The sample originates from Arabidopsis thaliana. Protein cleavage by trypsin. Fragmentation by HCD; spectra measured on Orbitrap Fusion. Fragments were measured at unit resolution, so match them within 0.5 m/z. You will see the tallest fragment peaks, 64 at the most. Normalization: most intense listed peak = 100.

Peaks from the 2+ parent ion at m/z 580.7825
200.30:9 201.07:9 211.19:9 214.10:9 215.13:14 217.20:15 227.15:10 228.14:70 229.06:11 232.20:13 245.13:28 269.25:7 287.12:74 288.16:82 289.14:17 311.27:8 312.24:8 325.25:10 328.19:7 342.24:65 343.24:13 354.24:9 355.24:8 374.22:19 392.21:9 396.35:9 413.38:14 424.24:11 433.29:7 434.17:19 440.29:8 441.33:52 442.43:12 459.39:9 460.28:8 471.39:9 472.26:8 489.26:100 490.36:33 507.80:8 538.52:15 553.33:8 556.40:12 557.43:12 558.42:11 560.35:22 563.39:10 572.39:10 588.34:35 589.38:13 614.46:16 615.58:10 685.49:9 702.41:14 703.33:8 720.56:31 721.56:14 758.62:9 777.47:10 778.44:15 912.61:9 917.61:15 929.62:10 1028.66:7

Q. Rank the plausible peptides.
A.
- NLNVPFEDVN (high)

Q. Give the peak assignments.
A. 200.30: a2+, 211.19: b2-NH3+, 214.10: y2-H2O+, 215.13: y2-NH3+, 228.14: b2+, 232.20: y2+, 325.25: b3-NH3+, 342.24: b3+, 413.38: a4+, 424.24: b4-NH3+, 441.33: b4+, 442.43: b4+ isotope, 685.49: b6+, 702.41: y6-H2O+, 720.56: y6+, 721.56: y6+ isotope, 929.62: b8+

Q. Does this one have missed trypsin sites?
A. Zero.

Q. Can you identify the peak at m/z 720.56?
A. That peak, m/z 720.56, is y6+: the last 6 residues (PFEDVN), charge 1+.